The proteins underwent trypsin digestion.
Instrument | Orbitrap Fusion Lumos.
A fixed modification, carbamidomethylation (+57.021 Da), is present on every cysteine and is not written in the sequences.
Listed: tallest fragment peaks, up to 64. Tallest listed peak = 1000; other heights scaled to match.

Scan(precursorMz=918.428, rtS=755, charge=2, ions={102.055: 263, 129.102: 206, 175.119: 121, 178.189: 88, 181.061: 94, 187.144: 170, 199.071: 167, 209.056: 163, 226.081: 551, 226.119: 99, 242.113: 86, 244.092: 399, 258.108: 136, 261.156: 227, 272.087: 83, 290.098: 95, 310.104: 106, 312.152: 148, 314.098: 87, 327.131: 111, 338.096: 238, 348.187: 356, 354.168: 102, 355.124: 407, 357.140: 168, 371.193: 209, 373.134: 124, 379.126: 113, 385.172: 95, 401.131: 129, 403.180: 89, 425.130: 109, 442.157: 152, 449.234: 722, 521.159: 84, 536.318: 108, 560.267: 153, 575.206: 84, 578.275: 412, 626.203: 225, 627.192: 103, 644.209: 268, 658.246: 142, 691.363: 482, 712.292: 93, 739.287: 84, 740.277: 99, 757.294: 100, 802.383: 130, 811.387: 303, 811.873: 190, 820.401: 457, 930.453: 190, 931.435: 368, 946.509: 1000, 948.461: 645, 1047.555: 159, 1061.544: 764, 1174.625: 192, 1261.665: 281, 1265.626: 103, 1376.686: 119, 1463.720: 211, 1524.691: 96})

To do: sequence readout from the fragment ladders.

For the precursor at m/z 918.428 in charge state 2+, the neutral mass is 1834.841 Da.

With water plus a proton (19.018) as the starting point, the y ladder from the C-terminus reads:
y2 261.156: +242.138 = a gap that fits E + L/I, or K + N (order open)
y3 348.187: +87.031 = S
y4 449.234: +101.047 = T
y5 578.275: +129.041 = E
y6 691.363: +113.088 = L/I
y7 820.401: +129.038 = E
y8 948.461: +128.060 = Q
y9 1061.544: +113.083 = L/I
y10 1174.625: +113.081 = L/I
y11 1261.665: +87.040 = S
y12 1376.686: +115.021 = D
y13 1463.720: +87.034 = S
From the last y ion up to MH+: 372.13 = a gap of unknown composition

b ions: N-terminus first, starting mass one proton (1.007):
b2 244.092: +243.085 = a gap that fits D + Q, or E + N, or G + W (order open)
b3 373.134: +129.042 = E

These singly charged ions give only part of the sequence: [243.085]ESDSLLQELETS[242.138]. Any L could be I.

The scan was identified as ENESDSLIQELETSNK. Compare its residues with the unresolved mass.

243.085 = EN (calculated 243.086)
242.138 = NK (calculated 242.138)
Its calculated mass is 1834.843 Da, and the precursor gives 1834.841.

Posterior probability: 99%
Labelled peaks:
- a1, 102.055
- y1-H2O, 129.102
- b2-H2O, 226.081
- b2, 244.092
- int. QE, 258.108
- y2, 261.156
- int. SDS-H2O, 272.087
- int. SDS, 290.098
- y3, 348.187
- b3-H2O, 355.124
- int. IQE, 371.193
- b3, 373.134
- int. SDSL, 403.180
- b4-H2O, 442.157
- y4, 449.234
- y5-H2O, 560.267
- y5, 578.275
- b6-H2O, 644.209
- y6, 691.363
- b7-H2O, 757.294
- y7, 820.401
- y8-H2O, 930.453
- y8-NH3, 931.435
- y8, 948.461
- y9, 1061.544
- y10, 1174.625
- y11, 1261.665
- y12, 1376.686
- y13, 1463.720